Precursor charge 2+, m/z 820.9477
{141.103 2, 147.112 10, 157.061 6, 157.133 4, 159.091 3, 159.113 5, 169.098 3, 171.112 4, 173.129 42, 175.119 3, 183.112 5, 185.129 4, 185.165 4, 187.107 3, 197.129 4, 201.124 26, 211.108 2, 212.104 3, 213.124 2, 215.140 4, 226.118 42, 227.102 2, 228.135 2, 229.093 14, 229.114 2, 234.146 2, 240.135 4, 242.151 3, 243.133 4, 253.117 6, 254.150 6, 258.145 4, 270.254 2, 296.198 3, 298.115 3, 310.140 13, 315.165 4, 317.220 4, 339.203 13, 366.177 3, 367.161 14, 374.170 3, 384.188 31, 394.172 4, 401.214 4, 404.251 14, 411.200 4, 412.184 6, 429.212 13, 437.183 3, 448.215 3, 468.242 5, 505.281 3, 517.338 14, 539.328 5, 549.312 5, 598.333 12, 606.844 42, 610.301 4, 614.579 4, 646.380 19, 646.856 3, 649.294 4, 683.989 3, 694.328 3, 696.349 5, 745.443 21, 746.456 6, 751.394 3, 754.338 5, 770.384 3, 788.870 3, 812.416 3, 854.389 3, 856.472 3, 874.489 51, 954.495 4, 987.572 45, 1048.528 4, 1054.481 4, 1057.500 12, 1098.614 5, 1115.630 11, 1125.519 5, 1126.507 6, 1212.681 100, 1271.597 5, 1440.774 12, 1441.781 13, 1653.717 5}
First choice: SLGGNPQIEVELSGLK (0.99)
PTMs: none
Theoretical neutral mass: 1639.8781 Da
Precursor error: +1.7 ppm
Bond coverage: 13 of 15
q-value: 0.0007
Protein match: Uncharacterized protein (B9G79_07195, A0A1Z3N7B4)
Residues: 33-48
Organism: Bdellovibrio bacteriovorus
Precursor neutral mass: 1639.881 Da
Cleavage: one end was not made by the enzyme
Order not shown by the fragments: S1-L2, G14-L15
Fragment annotation:
147.112	y1+
317.220	y3+
404.251	y4+
517.338	y5+
646.380	y6+
745.443	y7+
874.489	y8+
987.572	y9+
1115.630	y10+
1212.681	y11+
606.844	y11++
1440.774	y14+
201.124	b2+
258.145	b3+
315.165	b4+
429.212	b5+
856.472	y8-H2O+
1098.614	y10-NH3+
549.312	y10-H2O++
598.333	y11-NH3++
183.112	b2-H2O+
240.135	b3-H2O+
411.200	b5-H2O+
412.184	b5-NH3+
173.129	a2+
401.214	a5+
171.112	internal LG
212.104	internal NP
215.140	internal IE-CO
226.118	internal PQ
228.135	internal LGG
229.093	internal GGN
242.151	internal QI
243.133	internal IE
339.203	internal PQI
468.242	internal PQIE
1441.781	y14+ M+1

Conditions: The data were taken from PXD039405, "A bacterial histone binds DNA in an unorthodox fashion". Conditions of this sample: organism: Bdellovibrio bacteriovorus; material: cells; extract: whole cell extract; method: Q Exactive, HCD, 120 min gradient. Proteins were proteolysed with trypsin. Acquired with HCD fragmentation.